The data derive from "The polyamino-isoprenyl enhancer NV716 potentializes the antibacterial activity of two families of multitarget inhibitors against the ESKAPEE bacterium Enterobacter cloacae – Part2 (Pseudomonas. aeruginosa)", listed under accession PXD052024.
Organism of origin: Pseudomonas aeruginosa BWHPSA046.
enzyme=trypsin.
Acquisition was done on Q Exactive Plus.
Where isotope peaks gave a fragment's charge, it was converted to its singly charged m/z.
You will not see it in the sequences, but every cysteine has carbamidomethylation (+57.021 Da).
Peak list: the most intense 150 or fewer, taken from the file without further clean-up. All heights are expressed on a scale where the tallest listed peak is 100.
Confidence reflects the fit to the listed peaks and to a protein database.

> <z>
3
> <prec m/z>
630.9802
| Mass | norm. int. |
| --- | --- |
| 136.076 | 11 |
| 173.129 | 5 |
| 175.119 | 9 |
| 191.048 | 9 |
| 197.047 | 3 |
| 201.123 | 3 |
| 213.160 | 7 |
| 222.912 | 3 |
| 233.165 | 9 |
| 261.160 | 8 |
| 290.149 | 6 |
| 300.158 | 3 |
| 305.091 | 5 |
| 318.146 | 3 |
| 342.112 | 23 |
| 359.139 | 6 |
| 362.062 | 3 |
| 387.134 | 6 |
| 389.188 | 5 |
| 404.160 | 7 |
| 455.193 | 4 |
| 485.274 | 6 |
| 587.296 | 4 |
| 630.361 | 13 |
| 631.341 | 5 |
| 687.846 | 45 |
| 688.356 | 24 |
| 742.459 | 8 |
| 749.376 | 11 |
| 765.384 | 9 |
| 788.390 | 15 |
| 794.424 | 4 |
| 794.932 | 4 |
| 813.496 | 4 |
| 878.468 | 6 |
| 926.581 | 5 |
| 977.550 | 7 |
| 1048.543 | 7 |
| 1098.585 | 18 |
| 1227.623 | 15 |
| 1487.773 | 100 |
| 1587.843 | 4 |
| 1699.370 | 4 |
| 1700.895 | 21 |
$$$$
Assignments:
175.119  y1
485.274  y8++
1098.585  y9
1227.623  y10
687.846  y11++
1487.773  y12
1700.895  y14
191.048  b1
305.091  b2
404.160  b3
387.134  b3-NH3
173.129  int(SL-CO)
201.123  int(SL)
213.160  int(VL)
233.165  int(LF-CO)
261.160  int(LF)
Candidate sequences:
- (+43.01)-M(+15.99)NVLFEERPSLHGFR	fairly high, 90%
Chemical formula: C83H127N25O24S
Precursor mass error: -1.0 ppm
Share of listed intensity explained: 57%
Bond coverage: 8 of 14
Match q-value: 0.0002
Neutral mass: 1889.919 Da
Order taken from the database: R8-F14